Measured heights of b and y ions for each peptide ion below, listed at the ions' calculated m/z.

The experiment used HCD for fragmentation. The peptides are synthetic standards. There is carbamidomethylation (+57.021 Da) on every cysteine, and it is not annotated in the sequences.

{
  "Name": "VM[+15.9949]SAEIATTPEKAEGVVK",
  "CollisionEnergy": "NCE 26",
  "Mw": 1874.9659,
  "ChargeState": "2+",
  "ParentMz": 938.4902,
  "moz": [815.4384,956.5411,1057.5887,1158.6365,1229.6736,1342.7577],
  "h": [667,1000,333,667,1000,333],
  "annotation": ["y16^2","y9","y10","y11","y12","y13"]
}

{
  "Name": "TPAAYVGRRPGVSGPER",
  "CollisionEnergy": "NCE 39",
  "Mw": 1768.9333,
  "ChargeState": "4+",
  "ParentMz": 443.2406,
  "moz": [175.1190,199.1077,201.1108,270.1448,304.1616,341.1819,399.7089,401.2143,438.2422,458.2358,477.2601,477.7594,500.9392,524.6182,545.2678,555.8100,556.9691,563.8094,584.3207,613.3436,644.3362,660.3351,685.3704,701.3577,715.3866,733.8968,750.9052,786.4237,798.4105],
  "h": [400,50,10,20,10,10,20,30,30,60,80,30,280,1000,120,10,240,20,30,20,40,10,110,40,20,50,10,10,160],
  "annotation": ["y1","b2","y3^2","b3","y2","b4","y8^2","y3","b13^3","y4","y13^3","y9^2","y14^3","y15^3","y5","y10^2","y16^3","b11^2","y11^2","b12^2","y6","b7","b14^2","y7","y13^2","b15^2","y14^2","y15^2","y8"]
}

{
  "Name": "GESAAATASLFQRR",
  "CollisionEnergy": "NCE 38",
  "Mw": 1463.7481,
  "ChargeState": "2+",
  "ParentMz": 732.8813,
  "moz": [175.1190,187.0713,274.1034,331.2201,345.1405,416.1776,439.2538,487.2147,489.7776,525.2961,560.8147,588.2624,596.3333,606.3470,639.8493,704.3706,719.4311,806.4631,877.5002,978.5479,1049.5851,1120.6222,1290.6437],
  "h": [1000,933,800,67,300,233,100,67,200,200,233,33,200,67,867,67,33,133,167,233,200,133,133],
  "annotation": ["y1","b2","b3","y2","b4","b5","y7^2","b6","y8^2","y9^2","y10^2","b7","y11^2","y4","y12^2","y13^2","y5","y6","y7","y8","y9","y10","b13"]
}

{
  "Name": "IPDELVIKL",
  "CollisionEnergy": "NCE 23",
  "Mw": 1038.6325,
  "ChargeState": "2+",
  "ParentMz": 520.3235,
  "moz": [132.1019,211.1441,260.1969,326.1711,373.2809,454.7762,455.2137,463.7815,472.3493,568.2977,585.4334,667.3661,714.4760,780.4502,829.5029,908.5452,926.5557],
  "h": [20,50,90,10,30,50,30,1000,20,10,20,140,30,160,130,30,360],
  "annotation": ["y1","b2","y2","b3","y3","b8^2","b4","y8^2","y4","b5","y5","b6","y6","b7","y7","b8","y8"]
}

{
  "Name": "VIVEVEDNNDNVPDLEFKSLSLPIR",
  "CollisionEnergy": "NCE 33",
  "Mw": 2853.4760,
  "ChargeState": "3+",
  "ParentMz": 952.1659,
  "moz": [175.1190,213.1598,312.2282,385.2558,441.2708,457.2951,498.3398,530.8293,540.3392,585.3719,595.3506,651.8926,669.3818,698.4559,709.4061,757.9325,785.4880,807.4667,864.4882,913.5829,922.0016,979.0231,1036.0446,1060.6514,1093.5580,1158.0793,1189.6940,1207.6135,1272.1349,1302.7780,1321.6691,1417.8049,1514.8577,1613.9261,1727.9690],
  "h": [120,1000,270,410,350,10,110,20,40,230,10,80,10,130,20,450,440,60,40,140,40,30,40,200,30,40,120,20,20,140,10,40,870,40,20],
  "annotation": ["y1","b2","b3","y3","b4","y8^2","y4","y9^2","b5","y5","y10^2","y11^2","b6","y6","y12^2","y13^2","y7","y14^2","y15^2","y8","y16^2","y17^2","y18^2","y9","y19^2","y20^2","y10","y21^2","y22^2","y11","y23^2","y12","y13","y14","y15"]
}

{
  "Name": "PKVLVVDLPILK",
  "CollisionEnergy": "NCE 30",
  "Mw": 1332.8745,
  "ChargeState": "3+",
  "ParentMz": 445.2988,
  "moz": [147.1128,226.1550,235.6705,260.1969,269.1916,292.2125,318.7258,325.2234,373.2809,376.2393,399.2602,438.3075,470.3337,537.3759,583.4178,636.4443,698.4447,751.4713,797.5131,864.5553],
  "h": [100,120,210,350,70,20,20,150,70,120,20,170,1000,500,330,40,820,210,250,40],
  "annotation": ["y1","b2","y4^2","y2","b5^2","y5^2","b6^2","b3","y3","b7^2","y7^2","b4","y4","b5","y5","b6","y6","b7","y7","b8"]
}

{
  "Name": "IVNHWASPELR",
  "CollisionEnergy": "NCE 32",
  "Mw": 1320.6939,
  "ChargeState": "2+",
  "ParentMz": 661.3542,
  "moz": [175.1190,213.1598,288.2030,327.2027,464.2616,498.2565,514.2984,555.2780,601.3304,604.8122,650.3409,672.3675,721.3780,808.4100,858.4468,995.5057,1034.5054,1109.5487,1208.6171],
  "h": [130,140,430,80,220,450,170,360,330,150,140,1000,80,50,990,190,60,180,10],
  "annotation": ["y1","b2","y2","b3","b4","y8^2","y4","y9^2","y5","y10^2","b5","y6","b6","b7","y7","y8","b9","y9","y10"]
}

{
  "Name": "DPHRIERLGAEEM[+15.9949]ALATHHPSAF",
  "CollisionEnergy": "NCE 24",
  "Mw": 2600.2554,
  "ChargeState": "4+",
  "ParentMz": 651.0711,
  "moz": [166.0863,421.2082,517.5842,541.2632,727.6921,811.3912,812.7327,867.4108],
  "h": [500,250,500,250,750,1000,500,500],
  "annotation": ["y1","y4","b13^3","b14^3","b19^3","b14^2","b22^3","y8"]
}

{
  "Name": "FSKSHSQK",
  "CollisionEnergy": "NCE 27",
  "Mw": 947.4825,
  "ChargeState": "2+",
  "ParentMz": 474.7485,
  "moz": [147.1128,235.1077,357.6983,362.2034,401.2143,499.2623,586.2944,587.2936,674.3256,714.3893,801.4213,802.3842],
  "h": [580,380,640,260,880,250,1000,390,120,600,540,390],
  "annotation": ["y1","b2","y6^2","y3","y7^2","y4","y5","b5","b6","y6","y7","b7"]
}